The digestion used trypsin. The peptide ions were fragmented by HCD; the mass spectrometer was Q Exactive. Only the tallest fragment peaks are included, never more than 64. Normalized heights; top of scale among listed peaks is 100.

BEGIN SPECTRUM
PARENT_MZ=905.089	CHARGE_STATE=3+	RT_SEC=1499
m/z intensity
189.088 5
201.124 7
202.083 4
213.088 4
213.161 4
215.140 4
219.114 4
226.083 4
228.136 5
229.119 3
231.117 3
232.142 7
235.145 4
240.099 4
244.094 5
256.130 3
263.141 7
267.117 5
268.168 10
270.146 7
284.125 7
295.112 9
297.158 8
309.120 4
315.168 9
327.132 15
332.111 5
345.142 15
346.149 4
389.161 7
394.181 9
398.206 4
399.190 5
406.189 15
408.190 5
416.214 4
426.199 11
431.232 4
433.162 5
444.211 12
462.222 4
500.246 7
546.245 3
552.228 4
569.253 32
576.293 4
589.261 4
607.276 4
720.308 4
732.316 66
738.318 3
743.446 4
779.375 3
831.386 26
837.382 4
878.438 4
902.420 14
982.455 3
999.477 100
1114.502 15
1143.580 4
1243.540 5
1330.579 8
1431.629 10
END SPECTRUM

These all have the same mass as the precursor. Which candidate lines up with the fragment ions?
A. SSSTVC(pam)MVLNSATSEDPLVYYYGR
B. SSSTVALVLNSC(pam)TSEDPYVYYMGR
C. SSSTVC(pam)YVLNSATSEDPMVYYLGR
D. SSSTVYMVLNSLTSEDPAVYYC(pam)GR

Answer: D
Ion matches (b and y): 2 for A, 2 for B, 2 for C and 13 for D.

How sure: 0.90
Labelled peaks: internal ST 189.088, internal TV 201.124, internal NS 202.083, internal DP 213.088, internal VL 213.161, internal LT 215.140, internal LN 228.136, internal MV 231.117, y2 232.142, internal VY-CO 235.145, b3-H2O 244.094, internal VY 263.141, internal YM-CO 267.117, internal PAV 268.168, internal DPA 284.125, internal YM 295.112, internal LNS-H2O 297.158, internal LNS 315.168, internal SED 332.111, b4-H2O 345.142, y3-NH3 389.161, internal VYM 394.181, y3 406.189, internal NSLT 416.214, internal PAVY 431.232, internal TSED 433.162, b5-H2O 444.211, b5 462.222, y8 2+ 500.246, y4-NH3 552.228, y4 569.253, b6-H2O 607.276, y5 732.316, b7-H2O 738.318, y6 831.386, b8-H2O 837.382, y7 902.420, y8-NH3 982.455, y8 999.477, y9 1114.502, y10 1243.540, y11 1330.579, y12 1431.629